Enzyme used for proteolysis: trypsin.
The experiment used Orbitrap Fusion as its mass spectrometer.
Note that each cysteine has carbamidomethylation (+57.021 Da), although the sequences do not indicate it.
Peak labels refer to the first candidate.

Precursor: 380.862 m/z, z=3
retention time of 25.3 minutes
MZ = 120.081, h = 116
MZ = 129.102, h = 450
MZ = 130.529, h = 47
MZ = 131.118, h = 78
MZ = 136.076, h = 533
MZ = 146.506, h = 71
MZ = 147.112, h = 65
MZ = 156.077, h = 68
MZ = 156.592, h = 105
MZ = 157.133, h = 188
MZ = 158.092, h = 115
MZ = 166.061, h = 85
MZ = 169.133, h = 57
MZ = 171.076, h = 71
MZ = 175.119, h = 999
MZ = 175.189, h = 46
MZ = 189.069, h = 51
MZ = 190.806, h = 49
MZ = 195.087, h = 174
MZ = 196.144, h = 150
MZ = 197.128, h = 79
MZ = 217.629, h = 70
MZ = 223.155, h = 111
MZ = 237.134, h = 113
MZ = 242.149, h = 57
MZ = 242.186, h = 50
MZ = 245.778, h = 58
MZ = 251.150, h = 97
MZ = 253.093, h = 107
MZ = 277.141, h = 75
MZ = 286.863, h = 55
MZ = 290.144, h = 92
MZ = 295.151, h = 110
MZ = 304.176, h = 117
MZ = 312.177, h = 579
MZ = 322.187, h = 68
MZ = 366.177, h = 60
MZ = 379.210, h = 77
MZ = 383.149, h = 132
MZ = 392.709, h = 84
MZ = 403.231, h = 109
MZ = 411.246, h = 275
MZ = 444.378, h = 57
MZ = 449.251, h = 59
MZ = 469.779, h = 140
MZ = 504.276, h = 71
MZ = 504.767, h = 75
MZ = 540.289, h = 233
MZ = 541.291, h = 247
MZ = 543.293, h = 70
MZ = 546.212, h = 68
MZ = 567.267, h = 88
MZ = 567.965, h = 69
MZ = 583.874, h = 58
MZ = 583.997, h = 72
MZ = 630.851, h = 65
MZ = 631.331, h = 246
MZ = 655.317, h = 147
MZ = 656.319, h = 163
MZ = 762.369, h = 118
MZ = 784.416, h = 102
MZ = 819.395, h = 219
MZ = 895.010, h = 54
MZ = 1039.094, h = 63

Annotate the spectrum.
136.076 (imm. Y), 156.592 (y2^2), 157.133 (a2), 158.092 (y1-NH3), 175.119 (y1), 189.069 (internal GM), 195.087 (internal HG), 223.155 (internal LH-CO), 237.134 (internal VH), 251.150 (internal LH), 295.151 (y2-NH3), 304.176 (b3-H2O), 312.177 (y2), 322.187 (b3), 379.210 (b4), 383.149 (internal HGMG), 411.246 (y3), 567.267 (b6), 631.331 (y5), 762.369 (y6), 819.395 (y7)

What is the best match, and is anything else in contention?
ALHGMGYVHR
Posterior probability: 99%

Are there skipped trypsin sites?
No, none.

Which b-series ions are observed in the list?
b3, b4 and b6.

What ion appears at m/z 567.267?
At m/z 567.267: b6, corresponding to the first 6 residues (ALHGMG), charge 1+.